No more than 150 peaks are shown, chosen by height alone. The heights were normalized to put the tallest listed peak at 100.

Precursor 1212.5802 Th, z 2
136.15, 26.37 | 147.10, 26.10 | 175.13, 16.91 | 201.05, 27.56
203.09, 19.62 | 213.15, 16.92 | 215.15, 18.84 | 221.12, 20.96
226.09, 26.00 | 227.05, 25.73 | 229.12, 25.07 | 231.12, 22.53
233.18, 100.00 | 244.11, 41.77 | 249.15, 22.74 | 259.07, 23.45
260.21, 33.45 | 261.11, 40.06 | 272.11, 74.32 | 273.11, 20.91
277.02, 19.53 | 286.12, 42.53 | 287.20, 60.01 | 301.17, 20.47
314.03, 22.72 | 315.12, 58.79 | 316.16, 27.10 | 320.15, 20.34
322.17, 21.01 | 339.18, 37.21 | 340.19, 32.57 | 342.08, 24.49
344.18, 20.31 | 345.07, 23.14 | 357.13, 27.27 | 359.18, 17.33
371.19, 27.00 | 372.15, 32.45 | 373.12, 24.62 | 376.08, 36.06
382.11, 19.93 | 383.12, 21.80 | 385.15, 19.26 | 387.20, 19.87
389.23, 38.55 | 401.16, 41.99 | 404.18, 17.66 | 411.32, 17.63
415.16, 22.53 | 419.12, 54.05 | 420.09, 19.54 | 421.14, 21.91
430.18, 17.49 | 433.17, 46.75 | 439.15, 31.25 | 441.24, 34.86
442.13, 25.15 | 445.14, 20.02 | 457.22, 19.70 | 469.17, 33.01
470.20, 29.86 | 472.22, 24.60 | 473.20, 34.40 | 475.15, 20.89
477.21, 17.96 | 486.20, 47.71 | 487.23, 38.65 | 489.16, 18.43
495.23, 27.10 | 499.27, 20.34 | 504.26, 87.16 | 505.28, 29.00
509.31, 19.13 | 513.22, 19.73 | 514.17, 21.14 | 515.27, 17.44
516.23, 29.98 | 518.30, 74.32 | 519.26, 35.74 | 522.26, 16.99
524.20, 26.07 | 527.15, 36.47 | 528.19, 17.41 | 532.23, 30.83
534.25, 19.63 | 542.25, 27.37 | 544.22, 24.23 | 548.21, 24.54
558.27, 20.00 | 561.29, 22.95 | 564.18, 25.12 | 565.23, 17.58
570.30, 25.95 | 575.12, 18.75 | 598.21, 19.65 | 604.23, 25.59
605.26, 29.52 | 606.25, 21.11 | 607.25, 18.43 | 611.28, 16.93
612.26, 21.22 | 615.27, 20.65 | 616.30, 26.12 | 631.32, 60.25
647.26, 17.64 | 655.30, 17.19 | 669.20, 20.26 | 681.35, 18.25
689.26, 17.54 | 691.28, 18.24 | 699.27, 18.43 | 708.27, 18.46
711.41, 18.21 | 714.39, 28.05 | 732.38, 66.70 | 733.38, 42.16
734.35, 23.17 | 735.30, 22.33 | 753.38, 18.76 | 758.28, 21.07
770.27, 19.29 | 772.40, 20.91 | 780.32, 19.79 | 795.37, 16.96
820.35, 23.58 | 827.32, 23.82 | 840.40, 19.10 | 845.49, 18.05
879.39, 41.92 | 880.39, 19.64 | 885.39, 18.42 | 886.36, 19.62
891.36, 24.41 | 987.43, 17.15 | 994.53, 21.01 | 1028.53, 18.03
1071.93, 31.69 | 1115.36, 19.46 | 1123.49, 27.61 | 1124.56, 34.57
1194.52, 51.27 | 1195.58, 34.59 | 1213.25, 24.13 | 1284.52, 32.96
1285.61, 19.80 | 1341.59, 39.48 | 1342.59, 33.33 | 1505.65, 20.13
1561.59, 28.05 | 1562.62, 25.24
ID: FLDGVETTGYFAEDFTLEEIK [99%]
Elemental formula: C112H162N22O38
Theoretical neutral mass: 2423.1420 Da
Precursor mass error: +1.6 ppm
Precursor neutral mass: 2423.146 Da
Residues whose order the peaks leave open: F1-L2, E6-T8, G9-Y10
Peak labels: Y immonium (136.15), y1 (147.10), a2 (233.18), y2 (260.21), b2 (261.11), y3-H2O (371.19), b3 (376.08), y3 (389.23), b4-H2O (415.16), b4 (433.17), a5 (504.26), b5-H2O (514.17), y4 (518.30), b5 (532.23), y5 (631.32), y6-H2O (714.39), y6 (732.38), y7 (879.39), y7 isotope (880.39), y8 (994.53), y9 (1123.49), y10 (1194.52), y10 isotope (1195.58), y11 (1341.59), y11 isotope (1342.59), y13 (1561.59), y13 isotope (1562.62)

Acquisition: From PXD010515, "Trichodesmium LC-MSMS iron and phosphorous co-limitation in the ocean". The origin of the sample is Trichodesmium erythraeum IMS101. Recorded for this sample: strain: IMS101. Protease: trypsin. The experiment used Orbitrap Fusion as its mass spectrometer. Fragment tolerance: 0.5 m/z.